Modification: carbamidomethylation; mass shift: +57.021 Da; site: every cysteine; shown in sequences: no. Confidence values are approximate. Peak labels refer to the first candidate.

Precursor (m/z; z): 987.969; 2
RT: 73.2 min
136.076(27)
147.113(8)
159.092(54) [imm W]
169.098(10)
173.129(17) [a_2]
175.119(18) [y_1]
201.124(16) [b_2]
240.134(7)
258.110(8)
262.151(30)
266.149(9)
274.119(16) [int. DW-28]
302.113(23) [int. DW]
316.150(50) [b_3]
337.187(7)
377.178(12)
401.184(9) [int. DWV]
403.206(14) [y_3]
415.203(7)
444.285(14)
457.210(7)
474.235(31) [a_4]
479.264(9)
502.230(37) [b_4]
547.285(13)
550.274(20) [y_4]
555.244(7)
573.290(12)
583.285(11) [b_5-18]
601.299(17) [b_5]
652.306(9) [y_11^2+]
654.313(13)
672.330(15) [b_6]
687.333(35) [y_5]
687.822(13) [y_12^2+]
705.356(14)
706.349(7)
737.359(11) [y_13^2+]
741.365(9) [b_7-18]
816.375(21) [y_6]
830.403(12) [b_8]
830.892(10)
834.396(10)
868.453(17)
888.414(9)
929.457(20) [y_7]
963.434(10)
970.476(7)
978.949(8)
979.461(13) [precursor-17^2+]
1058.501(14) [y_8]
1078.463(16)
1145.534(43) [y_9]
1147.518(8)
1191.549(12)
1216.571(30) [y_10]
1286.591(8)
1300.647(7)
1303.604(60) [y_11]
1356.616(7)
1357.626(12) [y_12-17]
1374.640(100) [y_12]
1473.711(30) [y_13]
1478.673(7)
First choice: SLDWVASASELEHFNNR
Confidence: 99%
Runners-up: none in contention
Formula: C86H127N25O29
Calculated mass: 1973.9232 Da
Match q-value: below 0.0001
Source protein: Uncharacterized protein (Esi_0012_0182, D8LDM2)
Location: 265-281
Protein's organism: Ectocarpus siliculosus
Measured neutral mass: 1973.923 Da

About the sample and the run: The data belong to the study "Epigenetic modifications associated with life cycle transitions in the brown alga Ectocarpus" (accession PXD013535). The sample originates from Ectocarpus siliculosus. Conditions of this sample: strain: Ec32; material: histones from isolated nuclei; extract: acid-extracted histones, SDS-PAGE gel band, protease digest. Protein cleavage by trypsin. The instrument was Q Exactive HF-X, and the fragmentation method was HCD.